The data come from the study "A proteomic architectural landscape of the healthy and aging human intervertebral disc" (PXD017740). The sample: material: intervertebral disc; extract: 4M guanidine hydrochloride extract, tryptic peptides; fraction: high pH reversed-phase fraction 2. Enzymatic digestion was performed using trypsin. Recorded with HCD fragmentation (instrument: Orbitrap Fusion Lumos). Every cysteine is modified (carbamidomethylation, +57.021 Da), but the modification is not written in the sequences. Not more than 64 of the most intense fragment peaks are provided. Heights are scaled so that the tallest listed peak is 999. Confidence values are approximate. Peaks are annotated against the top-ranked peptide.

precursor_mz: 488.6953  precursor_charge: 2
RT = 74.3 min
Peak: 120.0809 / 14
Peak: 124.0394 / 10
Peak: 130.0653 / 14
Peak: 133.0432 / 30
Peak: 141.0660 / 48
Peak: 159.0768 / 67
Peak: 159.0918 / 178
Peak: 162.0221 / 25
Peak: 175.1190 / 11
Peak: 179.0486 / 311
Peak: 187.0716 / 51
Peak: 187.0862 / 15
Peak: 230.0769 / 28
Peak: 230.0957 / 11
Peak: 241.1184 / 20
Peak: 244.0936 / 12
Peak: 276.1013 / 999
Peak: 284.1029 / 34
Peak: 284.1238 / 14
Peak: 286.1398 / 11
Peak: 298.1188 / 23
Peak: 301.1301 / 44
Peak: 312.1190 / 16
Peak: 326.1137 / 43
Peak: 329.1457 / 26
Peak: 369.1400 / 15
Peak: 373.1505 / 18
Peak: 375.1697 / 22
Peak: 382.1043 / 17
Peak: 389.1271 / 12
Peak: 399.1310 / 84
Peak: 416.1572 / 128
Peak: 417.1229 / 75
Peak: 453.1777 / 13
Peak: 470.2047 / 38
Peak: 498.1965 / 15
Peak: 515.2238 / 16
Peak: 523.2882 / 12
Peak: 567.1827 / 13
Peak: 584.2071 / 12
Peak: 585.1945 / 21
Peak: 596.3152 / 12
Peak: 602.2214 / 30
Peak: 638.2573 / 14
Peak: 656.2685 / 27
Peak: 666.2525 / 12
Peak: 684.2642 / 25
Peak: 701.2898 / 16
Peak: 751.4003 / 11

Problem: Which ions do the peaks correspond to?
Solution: y1 = 179.05, y2 = 276.10, y3 = 375.17, b2 = 187.07, b3 = 373.15, b5 = 602.22, b6 = 701.29, b5-H2O = 584.21, b5-NH3 = 585.19, b6-NH3 = 684.26, a2 = 159.08, internal ND = 230.08, internal WN = 301.13, internal NDV = 329.15, internal WND = 416.16, internal WNDV = 515.22, C(cam) immonium = 133.04, W immonium = 159.09

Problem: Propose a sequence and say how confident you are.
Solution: GEWNDVPC
Posterior probability: 98%

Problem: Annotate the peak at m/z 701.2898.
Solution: The annotation at m/z 701.2898 is b6, which stands for the first 6 residues (GEWNDV), charge 1+.

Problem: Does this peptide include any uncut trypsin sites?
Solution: It has none.